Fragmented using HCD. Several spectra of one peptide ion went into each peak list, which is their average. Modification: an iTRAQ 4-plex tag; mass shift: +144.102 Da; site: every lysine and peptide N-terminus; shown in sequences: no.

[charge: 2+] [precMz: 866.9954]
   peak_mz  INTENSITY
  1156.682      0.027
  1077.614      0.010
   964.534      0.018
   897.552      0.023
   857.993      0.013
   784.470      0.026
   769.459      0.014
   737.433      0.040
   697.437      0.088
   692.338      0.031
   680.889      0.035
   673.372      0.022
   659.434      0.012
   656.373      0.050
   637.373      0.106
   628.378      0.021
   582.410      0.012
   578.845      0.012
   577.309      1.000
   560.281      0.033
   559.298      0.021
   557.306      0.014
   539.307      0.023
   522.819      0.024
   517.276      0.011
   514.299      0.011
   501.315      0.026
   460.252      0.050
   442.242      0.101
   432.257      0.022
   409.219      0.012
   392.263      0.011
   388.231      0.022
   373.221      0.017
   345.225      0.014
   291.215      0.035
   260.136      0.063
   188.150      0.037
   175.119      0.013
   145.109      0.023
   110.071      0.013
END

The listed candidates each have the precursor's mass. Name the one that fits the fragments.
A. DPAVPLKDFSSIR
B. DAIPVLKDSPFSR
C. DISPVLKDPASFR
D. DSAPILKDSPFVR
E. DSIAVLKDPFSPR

Option C. b and y ions with a match: 3 for A, 4 for B, 18 for C, 3 for D and 5 for E.

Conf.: 0.99
Labelled peaks: 145.109: intact tag, 175.119: y1, 260.136: b1, 345.225: a2, 373.221: b2, 388.231: KD internal, 409.219: y3, 432.257: a3, 442.242: b3-H2O, 460.252: b3, 501.315: LKD internal, 539.307: y8++, 557.306: b4, 559.298: y5-H2O, 560.281: y5-NH3, 577.309: y5, 578.845: b8++, 582.410: PVLK internal, 628.378: a5, 637.373: y10++, 656.373: b5, 680.889: y11++, 692.338: y6, 697.437: PVLKD internal, 737.433: y12++, 769.459: b6, 857.993: precursor-H2O++, 964.534: y7, 1077.614: y8, 1156.682: b8